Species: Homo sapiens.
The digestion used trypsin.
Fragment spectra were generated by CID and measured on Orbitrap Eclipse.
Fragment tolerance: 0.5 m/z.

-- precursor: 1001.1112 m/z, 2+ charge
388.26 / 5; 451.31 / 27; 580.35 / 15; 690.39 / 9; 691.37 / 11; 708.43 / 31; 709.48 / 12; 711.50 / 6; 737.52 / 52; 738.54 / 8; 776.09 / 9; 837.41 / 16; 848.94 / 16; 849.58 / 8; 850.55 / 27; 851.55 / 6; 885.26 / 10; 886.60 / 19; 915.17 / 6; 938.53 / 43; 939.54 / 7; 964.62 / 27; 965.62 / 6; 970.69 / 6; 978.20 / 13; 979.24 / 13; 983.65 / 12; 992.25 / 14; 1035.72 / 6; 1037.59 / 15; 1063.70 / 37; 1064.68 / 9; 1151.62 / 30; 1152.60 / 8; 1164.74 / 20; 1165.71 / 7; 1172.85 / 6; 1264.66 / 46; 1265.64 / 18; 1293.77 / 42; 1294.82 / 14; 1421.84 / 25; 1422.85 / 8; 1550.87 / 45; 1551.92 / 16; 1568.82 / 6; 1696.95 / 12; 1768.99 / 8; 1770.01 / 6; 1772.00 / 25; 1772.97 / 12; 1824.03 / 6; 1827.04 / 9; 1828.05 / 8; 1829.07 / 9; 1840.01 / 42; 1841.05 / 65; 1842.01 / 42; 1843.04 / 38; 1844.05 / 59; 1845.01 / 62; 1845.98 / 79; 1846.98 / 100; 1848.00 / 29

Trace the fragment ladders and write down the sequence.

Precursor m/z 1001.1112 at 2+ works out to 2000.208 Da neutral mass.

y ladder (C-terminus first), start = water + proton (19.018):
y1 451.31: +432.29 = K(+304.21)
y2 580.35: +129.04 = E
y3 708.43: +128.08 = Q
y4 837.41: +128.98 = E
y5 938.53: +101.12 = T
y6 1037.59: +99.06 = V
y7 1151.62: +114.03 = N
y8 1264.66: +113.04 = L/I
Delta (MH+ - last y): 736.56 = K(+304.21) with the terminal +304.21

b series | from N-terminus | start H+ (1.007):
b1 737.52: +736.51 = K(+304.21) with the terminal +304.21
b2 850.55: +113.03 = L/I
b3 964.62: +114.07 = N
b4 1063.70: +99.08 = V
b5 1164.74: +101.04 = T
b6 1293.77: +129.03 = E
b7 1421.84: +128.07 = Q
b8 1550.87: +129.03 = E
Difference between MH+ less water and the last b ion: 432.33 = K(+304.21)

The matched peptide reads (+304.21)-K(+304.21)LNVTEQEK(+304.21) and has a calculated mass of 2000.209 Da. These steps cannot tell L from I.

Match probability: 99%
Explained peaks:
451.31	y(1)
580.35	y(2)
708.43	y(3)
837.41	y(4)
938.53	y(5)
1037.59	y(6)
1151.62	y(7)
1264.66	y(8)
737.52	b(1)
850.55	b(2)
964.62	b(3)
1063.70	b(4)
1164.74	b(5)
1293.77	b(6)
1421.84	b(7)
711.50	b(7)++
1550.87	b(8)
776.09	b(8)++
690.39	y(3)-H2O
691.37	y(3)-NH3
1035.72	a(4)
992.25	precursor-H2O++
738.54	b(1) iso1
851.55	b(2) iso1
939.54	y(5) iso1
965.62	b(3) iso1
1064.68	b(4) iso1
1152.60	y(7) iso1
1165.71	b(5) iso1
1265.64	y(8) iso1
1294.82	b(6) iso1
1422.85	b(7) iso1
1551.92	b(8) iso1